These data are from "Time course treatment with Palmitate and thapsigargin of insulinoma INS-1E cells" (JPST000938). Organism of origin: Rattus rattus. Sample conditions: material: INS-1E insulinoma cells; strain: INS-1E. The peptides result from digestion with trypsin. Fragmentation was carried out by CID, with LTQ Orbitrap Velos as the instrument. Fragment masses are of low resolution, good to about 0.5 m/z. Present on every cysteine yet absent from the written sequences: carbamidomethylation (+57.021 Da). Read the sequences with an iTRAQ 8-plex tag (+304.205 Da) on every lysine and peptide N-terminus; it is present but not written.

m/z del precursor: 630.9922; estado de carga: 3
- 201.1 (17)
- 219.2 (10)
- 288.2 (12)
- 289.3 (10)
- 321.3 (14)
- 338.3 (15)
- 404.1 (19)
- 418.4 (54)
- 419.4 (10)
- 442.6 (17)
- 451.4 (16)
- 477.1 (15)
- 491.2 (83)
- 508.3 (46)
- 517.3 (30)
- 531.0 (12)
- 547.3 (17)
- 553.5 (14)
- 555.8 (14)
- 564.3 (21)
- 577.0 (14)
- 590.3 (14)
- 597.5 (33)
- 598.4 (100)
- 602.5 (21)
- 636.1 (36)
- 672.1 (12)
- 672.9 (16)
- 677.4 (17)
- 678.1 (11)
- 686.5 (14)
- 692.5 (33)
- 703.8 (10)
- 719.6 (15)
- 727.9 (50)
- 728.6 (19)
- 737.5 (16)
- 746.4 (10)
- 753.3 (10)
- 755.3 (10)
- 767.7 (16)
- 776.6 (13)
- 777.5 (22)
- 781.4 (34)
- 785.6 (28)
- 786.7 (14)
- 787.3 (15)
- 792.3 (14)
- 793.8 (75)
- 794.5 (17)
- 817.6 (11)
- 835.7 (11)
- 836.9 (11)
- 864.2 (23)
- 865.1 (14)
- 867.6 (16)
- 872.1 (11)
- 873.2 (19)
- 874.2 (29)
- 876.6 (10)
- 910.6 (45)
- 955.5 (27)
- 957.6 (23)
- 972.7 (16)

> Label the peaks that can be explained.
338.3: y2 +YR; 508.3: y4 +AV; 781.4: y6 +CL; 910.6: y7 +E; 672.9: y10++ +RYD; 737.5: y11++ +E; 418.4: b1 +L; 555.8: b6++; 636.1: b7++ +C; 692.5: b8++ +L; 727.9: b9++ +A; 777.5: b10++ +V; 491.2: b5++ or y4-NH3; 419.4: b1 isotope

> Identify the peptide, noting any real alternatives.
LERYDECLAVYR
Chance of being right: 99%

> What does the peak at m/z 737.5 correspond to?
The signal at m/z 737.5 is annotated y11++: the last 11 residues (ERYDECLAVYR), charge 2+.

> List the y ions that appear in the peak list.
y2, y4, y6, y7, y10 and y11.

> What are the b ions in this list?
b1, b6, b7, b8, b9 and b10.

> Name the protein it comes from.
Signal recognition particle subunit SRP72 (rCG_57035, A6JCW4, Rattus norvegicus), residues 141 to 152 (not unique: other genes encoding it, 2).